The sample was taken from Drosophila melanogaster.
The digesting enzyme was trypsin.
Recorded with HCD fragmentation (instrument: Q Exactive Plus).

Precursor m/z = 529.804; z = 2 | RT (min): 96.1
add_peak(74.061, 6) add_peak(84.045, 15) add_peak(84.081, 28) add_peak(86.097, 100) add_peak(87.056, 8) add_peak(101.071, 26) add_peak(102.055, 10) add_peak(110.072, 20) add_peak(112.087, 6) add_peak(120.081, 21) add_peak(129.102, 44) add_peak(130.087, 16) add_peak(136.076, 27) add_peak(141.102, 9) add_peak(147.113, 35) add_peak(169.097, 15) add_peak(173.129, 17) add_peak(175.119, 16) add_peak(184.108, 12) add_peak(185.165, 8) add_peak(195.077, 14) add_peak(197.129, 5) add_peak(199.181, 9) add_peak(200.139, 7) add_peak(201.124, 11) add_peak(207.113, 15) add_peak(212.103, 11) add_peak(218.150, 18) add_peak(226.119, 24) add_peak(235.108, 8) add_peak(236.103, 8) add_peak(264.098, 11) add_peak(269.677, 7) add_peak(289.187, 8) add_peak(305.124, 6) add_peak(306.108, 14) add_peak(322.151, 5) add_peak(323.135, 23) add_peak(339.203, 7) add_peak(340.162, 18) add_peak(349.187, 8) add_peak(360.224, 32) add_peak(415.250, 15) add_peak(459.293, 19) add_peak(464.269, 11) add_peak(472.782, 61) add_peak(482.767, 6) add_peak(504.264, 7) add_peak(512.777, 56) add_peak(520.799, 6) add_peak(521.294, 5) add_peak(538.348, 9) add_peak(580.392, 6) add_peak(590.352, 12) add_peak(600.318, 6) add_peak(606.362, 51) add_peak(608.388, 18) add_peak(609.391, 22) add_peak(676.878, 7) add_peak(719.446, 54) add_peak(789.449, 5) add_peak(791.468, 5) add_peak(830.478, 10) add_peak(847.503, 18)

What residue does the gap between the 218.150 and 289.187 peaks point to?
Subtraction gives 71.037, which matches the residue mass of alanine (A) (71.037).

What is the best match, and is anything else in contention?
NPQIFVAAAK (prob. 0.99)

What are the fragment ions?
86.097 -> immonium L/I | 472.782 -> y9++ | 719.446 -> y7 | 606.362 -> y6 | 129.102 -> y1-H2O | 147.113 -> y1 | 360.224 -> y4 | 84.081 -> immonium K-NH3 | 101.071 -> immonium Q | 226.119 -> int. PQ | 323.135 -> b3-NH3 | 120.081 -> immonium F | 459.293 -> y5 | 847.503 -> y8 | 218.150 -> y2 | 340.162 -> b3 | 130.087 -> y1-NH3 | 84.045 -> immonium Q-NH3 | 195.077 -> b2-NH3 | 184.108 -> a2 | 212.103 -> b2 | 201.124 -> y2-NH3 | 464.269 -> y9-NH3++ | 830.478 -> y8-NH3 | 289.187 -> y3 | 87.056 -> a1 | 200.139 -> y2-H2O | 339.203 -> int. PQI | 520.799 -> prec-H2O++ | 600.318 -> b5 | 521.294 -> prec-NH3++ | 322.151 -> b3-H2O

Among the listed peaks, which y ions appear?
y1, y2, y3, y4, y5, y6, y7, y8 and y9.

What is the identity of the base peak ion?
m/z 86.097 is identified as immonium L/I, representing the immonium ion of leucine or isoleucine.